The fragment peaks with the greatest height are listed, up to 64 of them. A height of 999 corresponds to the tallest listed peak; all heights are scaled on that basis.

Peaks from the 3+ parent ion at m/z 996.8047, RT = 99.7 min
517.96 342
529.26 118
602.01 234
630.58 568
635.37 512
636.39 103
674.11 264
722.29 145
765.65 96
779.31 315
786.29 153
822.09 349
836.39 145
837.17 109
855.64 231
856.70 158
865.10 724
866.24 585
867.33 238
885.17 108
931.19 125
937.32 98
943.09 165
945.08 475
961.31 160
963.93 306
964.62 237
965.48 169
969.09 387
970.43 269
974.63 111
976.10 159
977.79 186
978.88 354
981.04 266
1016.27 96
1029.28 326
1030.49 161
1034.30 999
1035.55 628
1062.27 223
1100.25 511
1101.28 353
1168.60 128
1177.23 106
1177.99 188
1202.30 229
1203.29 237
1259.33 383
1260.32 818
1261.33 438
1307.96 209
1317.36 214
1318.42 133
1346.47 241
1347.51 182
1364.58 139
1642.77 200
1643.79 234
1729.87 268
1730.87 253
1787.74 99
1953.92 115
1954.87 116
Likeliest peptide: [TMT6plex]-ELGPC[Carbamidomethyl]GGEAC[Carbamidomethyl]GPDLSGPAPASGSPYLSR
Confidence in the match: almost certain
Chemical formula: C123[13C]4H199N34[15N]O44S2; Calculated mass: 2987.3956 Da; Mass error: -1.1 ppm; Bonds covered: 16 of 27; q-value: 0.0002; Neutral mass: 2987.392 Da; Order taken from the database: E1-G3, P4-C5, G6-E8, P12-L14, S15-G16, P17-A18, P24-Y25, S27-R28
Explained peaks:
517.96 342 y10++
529.26 118 b3
602.01 234 unknown
630.58 568 b10++ or y13++
635.37 512 y5
636.39 103 y5 M+1
674.11 264 y14++
722.29 145 y6
765.65 96 unknown
779.31 315 y7
786.29 153 b5
822.09 349 b14++
836.39 145 y17++
837.17 109 unknown
855.64 231 unknown
856.70 158 unknown
865.10 724 y18++ or b15++
866.24 585 unknown
867.33 238 unknown
885.17 108 unknown
931.19 125 unknown
937.32 98 y9
943.09 165 unknown
945.08 475 y19++
961.31 160 unknown
963.93 306 unknown
964.62 237 unknown
965.48 169 unknown
969.09 387 b18-H2O++
970.43 269 unknown
974.63 111 unknown
976.10 159 unknown
977.79 186 b18++
978.88 354 unknown
981.04 266 unknown
1016.27 96 y10-H2O
1029.28 326 b8
1030.49 161 unknown
1034.30 999 y10
1035.55 628 unknown
1062.27 223 b20++
1100.25 511 b9
1101.28 353 b9 M+1
1168.60 128 b23-H2O++
1177.23 106 unknown
1177.99 188 b23++
1202.30 229 y12
1203.29 237 unknown
1259.33 383 y13 or y26++
1260.32 818 b10
1261.33 438 b10 M+1
1307.96 209 b25++
1317.36 214 b11
1318.42 133 b11 M+1
1346.47 241 y14
1347.51 182 y14 M+1
1364.58 139 b26++
1642.77 200 unknown
1643.79 234 unknown
1729.87 268 unknown
1730.87 253 unknown
1787.74 99 unknown
1953.92 115 unknown
1954.87 116 unknown

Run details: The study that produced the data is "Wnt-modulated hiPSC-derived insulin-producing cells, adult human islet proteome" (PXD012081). Taxon: Homo sapiens. Conditions of this sample: run type: fraction series; material: hiPSC-derived pancreatic endocrine cells and adult pancreatic islets (mixed in TMT pool); extract: basic pH reversed-phase peptide fraction. Protease: trypsin. MS/MS on Orbitrap Fusion, fragmentation by CID. Fragment tolerance: 0.5 m/z.